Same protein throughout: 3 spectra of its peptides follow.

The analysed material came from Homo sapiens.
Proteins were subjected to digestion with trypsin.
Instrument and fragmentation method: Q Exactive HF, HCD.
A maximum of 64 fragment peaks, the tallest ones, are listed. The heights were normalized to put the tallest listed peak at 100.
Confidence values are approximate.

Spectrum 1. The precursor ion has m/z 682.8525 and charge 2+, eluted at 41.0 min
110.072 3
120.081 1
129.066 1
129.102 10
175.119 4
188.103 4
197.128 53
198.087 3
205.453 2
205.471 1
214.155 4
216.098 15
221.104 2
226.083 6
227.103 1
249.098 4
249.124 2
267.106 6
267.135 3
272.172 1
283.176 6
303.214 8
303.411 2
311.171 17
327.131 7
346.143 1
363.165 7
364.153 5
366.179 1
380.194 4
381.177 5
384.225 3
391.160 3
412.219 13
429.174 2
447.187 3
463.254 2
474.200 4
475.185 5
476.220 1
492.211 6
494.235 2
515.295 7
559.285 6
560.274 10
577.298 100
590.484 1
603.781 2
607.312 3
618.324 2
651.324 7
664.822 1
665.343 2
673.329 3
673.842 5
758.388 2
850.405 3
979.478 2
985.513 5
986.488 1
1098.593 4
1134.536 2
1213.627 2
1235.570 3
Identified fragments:
* 175.119 = y1 +R
* 303.214 = y2 +K
* 515.295 = y4 +PD
* 758.388 = y6 +QD
* 985.513 = y8 +NI
* 1098.593 = y9 +L
* 618.324 = y10(2+) +H
* 267.106 = b2 +EH
* 380.194 = b3 +L
* 494.235 = b4 +N
* 607.312 = b5 +I
* 850.405 = b7 +QD
* 249.098 = b2-H2O
* 476.220 = b4-H2O
* 673.842 = p-H2O(2+)
* 110.072 = immonium H
Suggested sequence: EHLNIQDPDKR (0.99)

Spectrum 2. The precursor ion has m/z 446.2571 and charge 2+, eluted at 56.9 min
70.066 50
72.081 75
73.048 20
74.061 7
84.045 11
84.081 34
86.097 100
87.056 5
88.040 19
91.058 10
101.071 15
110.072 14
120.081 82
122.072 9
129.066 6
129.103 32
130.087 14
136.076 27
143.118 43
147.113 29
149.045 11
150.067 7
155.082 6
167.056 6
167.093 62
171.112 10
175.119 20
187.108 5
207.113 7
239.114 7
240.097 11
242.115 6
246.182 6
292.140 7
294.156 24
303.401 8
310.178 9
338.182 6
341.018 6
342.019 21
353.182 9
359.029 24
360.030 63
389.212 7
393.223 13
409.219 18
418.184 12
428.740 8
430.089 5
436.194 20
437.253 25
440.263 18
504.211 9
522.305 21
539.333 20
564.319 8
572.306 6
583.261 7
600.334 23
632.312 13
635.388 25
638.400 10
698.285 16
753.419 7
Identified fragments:
* 175.119 = y1 +R
* 338.182 = y2 +Y
* 409.219 = y3 +A
* 522.305 = y4 +L
* 635.388 = y5 +L
* 239.114 = b2-H2O
* 240.097 = b2-NH3
* 353.182 = b3-NH3
* 101.071 = a1
* 437.253 = p-H2O(2+)
* 84.045 = immonium Q-NH3
* 86.097 = immonium L/I
* 136.076 = immonium Y
Suggested sequence: QQLLAYR (0.99)

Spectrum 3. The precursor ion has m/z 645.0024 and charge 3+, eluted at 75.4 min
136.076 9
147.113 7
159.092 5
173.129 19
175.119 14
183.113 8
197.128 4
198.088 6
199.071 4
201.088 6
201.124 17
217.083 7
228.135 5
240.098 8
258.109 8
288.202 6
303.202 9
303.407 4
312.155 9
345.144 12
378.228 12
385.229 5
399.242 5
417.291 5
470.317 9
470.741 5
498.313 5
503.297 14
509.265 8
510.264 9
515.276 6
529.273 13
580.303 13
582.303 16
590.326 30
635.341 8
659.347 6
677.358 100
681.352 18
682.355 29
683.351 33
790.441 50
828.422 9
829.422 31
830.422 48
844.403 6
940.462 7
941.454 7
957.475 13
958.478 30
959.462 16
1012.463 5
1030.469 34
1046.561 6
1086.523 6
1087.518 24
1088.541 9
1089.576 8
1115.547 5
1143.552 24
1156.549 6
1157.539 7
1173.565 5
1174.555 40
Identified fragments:
* 175.119 = y1 +R
* 288.202 = y2 +I
* 503.297 = y4 +SQ
* 590.326 = y5 +S
* 677.358 = y6 +S
* 790.441 = y7 +L
* 345.144 = b4
* 844.403 = b8
* 1030.469 = b10 +DA
* 1143.552 = b11 +L
* 659.347 = y6-H2O
* 198.088 = b3-H2O
* 1012.463 = b10-H2O
Suggested sequence: GSAEEEKIDALLSSSQIR (0.99)

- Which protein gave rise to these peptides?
  Spermatogenesis-defective protein 39 homolog (VIPAS39, Q9H9C1).

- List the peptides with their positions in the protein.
  EHLNIQDPDKR (260-270), QQLLAYR (461-467), GSAEEEKIDALLSSSQIR (473-490).

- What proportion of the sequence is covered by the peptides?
  The coverage comes to 36 of 493 residues, or 7%.